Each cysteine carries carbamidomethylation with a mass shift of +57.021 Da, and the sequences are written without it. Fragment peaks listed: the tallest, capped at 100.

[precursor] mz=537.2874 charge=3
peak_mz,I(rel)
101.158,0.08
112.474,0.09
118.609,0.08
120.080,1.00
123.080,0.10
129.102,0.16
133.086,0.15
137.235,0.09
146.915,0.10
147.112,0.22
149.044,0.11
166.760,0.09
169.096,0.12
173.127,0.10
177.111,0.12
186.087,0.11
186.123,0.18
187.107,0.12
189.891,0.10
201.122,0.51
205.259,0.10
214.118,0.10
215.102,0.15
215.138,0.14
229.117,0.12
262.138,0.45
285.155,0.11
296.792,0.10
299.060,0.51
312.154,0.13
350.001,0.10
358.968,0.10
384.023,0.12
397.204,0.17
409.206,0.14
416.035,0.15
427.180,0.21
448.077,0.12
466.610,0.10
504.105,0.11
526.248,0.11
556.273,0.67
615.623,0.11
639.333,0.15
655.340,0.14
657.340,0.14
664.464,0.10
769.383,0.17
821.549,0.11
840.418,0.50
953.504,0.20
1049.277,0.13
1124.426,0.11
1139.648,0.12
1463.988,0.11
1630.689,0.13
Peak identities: {"y1": 147.11, "y2": 262.14, "y3": 409.21, "y4": 556.27, "y5": 655.34, "y6": 769.38, "y7": 840.42, "y8": 953.50, "b2": 215.10, "b6": 657.34, "y1-H2O": 129.10, "b5-H2O": 526.25, "b6-H2O": 639.33, "a2": 187.11, "int(SI-CO)": 173.13, "int(AN)": 186.09, "int(NV-CO)": 186.12, "int(SI)": 201.12, "int(NV)": 214.12, "int(DL)": 229.12, "int(ANV)": 285.16, "immonium F": 120.08}
ID: VDLESILANVFFDK, probability 0.99
Theoretical neutral mass: 1608.8399 Da
Backbone bonds with an ion: 9 of 13
Protein: Adenylosuccinate lyase (bma-adsl-1, A0A0I9N4H5)
Location: 419-432
Organism: Brugia malayi
Order taken from the database: V1-D2, L3-I6

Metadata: This sample is of Brugia malayi origin. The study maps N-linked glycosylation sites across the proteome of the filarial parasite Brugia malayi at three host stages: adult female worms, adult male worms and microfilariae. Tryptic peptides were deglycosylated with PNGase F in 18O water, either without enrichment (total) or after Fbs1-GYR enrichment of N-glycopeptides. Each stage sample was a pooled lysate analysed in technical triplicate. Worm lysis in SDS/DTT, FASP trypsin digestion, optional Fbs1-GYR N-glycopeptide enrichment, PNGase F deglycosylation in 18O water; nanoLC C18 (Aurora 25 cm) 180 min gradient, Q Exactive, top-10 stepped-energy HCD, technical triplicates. Enzyme: trypsin. MS2 spectra: HCD, acquired on Q Exactive.